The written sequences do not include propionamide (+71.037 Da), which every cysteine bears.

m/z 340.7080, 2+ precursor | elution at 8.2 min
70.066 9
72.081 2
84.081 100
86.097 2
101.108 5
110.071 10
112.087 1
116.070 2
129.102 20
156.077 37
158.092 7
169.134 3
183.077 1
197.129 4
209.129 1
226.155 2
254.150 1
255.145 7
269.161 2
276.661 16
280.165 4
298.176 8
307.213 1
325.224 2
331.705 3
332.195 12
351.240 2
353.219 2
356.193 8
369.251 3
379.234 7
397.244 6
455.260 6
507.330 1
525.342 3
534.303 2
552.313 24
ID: KPPGPGK
Probability correct: 0.80
Not ruled out: none
Observed mass: 679.401 Da
Annotated peaks:
70.066 9 imm. P
72.081 2 ?
84.081 100 imm. K-NH3
86.097 2 ?
101.108 5 a1
110.071 10 ?
112.087 1 ?
116.070 2 ?
129.102 20 y1-H2O
156.077 37 ?
158.092 7 ?
169.134 3 ?
183.077 1 ?
197.129 4 ?
209.129 1 b2-NH3
226.155 2 b2
254.150 1 ?
255.145 7 ?
269.161 2 ?
276.661 16 y6++
280.165 4 ?
298.176 8 ?
307.213 1 ?
325.224 2 ?
331.705 3 prec-H2O++
332.195 12 prec-NH3++
351.240 2 ?
353.219 2 ?
356.193 8 ?
369.251 3 ?
379.234 7 ?
397.244 6 ?
455.260 6 y5
507.330 1 ?
525.342 3 ?
534.303 2 b6
552.313 24 y6

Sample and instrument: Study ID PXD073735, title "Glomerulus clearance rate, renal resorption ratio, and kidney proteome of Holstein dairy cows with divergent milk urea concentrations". Sample from Bos taurus. Experimental condition: strain: German Holstein; material: kidney cortex and medulla; medium: total mixed ration, 15% crude protein. Digestion of the proteins employed trypsin. Recorded on Q Exactive HF.